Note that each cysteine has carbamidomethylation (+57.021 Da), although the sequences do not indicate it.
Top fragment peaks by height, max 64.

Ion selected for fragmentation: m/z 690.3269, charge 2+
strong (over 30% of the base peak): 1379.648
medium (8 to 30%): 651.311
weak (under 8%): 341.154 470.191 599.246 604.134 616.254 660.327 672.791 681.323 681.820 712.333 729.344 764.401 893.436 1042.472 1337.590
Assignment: [Acetyl]-SDNKEIPSEYR (0.90)
Elemental formula: C58H90N16O23; Theoretical neutral mass: 1378.6365 Da; Share of listed intensity explained: 92%; Bond coverage: 4 of 10; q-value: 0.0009; Observed mass: 1378.639 Da; Order not shown by the fragments: S1-K4, P7-E9, Y10-R11
Explained peaks: y5+ 651.311, y6+ +I 764.401, y7+ +E 893.436, b5+ 616.254, b6+ +I 729.344, b9+ +PSE 1042.472, b4-NH3+ 470.191, precursor-H2O++ 681.323, precursor-NH3++ 681.820, precursor+ 1379.648

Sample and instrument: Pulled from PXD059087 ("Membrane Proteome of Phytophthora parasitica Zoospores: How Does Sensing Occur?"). Organism: Phytophthora nicotianae. Sample conditions: material: zoospore flagella membrane fraction; time: zoospore stage; medium: V8 liquid medium, then 2% water agar for 7 days, zoospores released in water; extract: membrane-enriched (Mem-PER), SDS-PAGE gel band in-gel tryptic digest. Digestion of the proteins employed trypsin. Instrument | timsTOF Pro.